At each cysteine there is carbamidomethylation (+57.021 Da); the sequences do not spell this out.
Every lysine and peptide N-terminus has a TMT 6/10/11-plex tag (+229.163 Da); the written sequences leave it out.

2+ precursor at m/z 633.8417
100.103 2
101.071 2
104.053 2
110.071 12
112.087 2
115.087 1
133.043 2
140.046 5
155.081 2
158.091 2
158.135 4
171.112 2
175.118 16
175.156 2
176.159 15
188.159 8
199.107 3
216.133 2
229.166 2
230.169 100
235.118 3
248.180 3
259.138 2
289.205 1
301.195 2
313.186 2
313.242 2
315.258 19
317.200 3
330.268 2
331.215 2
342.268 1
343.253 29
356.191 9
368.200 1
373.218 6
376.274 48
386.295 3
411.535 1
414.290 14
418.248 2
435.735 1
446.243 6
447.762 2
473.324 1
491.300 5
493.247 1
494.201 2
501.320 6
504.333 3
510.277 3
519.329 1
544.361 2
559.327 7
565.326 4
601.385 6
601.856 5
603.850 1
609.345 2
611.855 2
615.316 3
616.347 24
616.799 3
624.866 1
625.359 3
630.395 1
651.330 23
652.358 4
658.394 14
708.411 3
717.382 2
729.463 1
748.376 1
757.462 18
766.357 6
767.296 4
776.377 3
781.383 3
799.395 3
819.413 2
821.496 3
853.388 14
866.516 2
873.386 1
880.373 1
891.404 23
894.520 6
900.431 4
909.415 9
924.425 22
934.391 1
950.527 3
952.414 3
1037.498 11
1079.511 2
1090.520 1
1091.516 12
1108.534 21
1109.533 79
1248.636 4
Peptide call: LASDCDK
P(correct): 99%
Modifications: only the fixed ones; Chemical formula: C47[13C]8H93N11[15N]2O18S; Monoisotopic mass: 1265.6691 Da; Precursor error: -0.2 ppm; Bonds covered: 6 of 6; Organism: Nematostella vectensis; Precursor neutral mass: 1265.669 Da
Explained peaks: 133.043: C(cam) immonium, 230.169: intact tag, 315.258: a1, 343.253: b1, 376.274: y1, 386.295: a2, 414.290: b2, 473.324: a3, 491.300: y2, 501.320: b3, 616.347: b4, 651.330: y3, 766.357: y4, 776.377: b5, 853.388: y5, 873.386: b6-H2O, 891.404: b6, 924.425: y6

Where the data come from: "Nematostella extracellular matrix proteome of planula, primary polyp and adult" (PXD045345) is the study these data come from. The sample analysed here came from Nematostella vectensis. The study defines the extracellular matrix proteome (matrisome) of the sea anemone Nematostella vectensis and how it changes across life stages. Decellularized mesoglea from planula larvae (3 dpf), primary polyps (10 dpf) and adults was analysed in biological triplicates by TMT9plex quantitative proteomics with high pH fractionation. Sample conditions: material: decellularized mesoglea (extracellular matrix). The enzyme used for digestion was trypsin. The mass spectrometer used for acquisition was Q Exactive.